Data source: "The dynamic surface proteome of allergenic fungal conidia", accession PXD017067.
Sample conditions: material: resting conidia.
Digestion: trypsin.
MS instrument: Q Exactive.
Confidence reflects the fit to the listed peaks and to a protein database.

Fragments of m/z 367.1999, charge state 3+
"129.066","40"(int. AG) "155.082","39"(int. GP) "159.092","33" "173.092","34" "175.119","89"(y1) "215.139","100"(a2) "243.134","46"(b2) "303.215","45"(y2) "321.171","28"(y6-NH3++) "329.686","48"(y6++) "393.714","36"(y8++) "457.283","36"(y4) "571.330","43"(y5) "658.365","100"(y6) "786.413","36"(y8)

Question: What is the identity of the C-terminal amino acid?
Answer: Arginine, i.e. R.

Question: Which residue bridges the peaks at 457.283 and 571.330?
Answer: Spacing 114.047 -> asparagine (N), residue mass 114.043.

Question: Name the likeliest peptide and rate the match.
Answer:
1) IEAGASNGPKR, 0.99

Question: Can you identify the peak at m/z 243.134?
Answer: The m/z 243.134 peak is b2, meaning the first 2 residues (IE), charge 1+.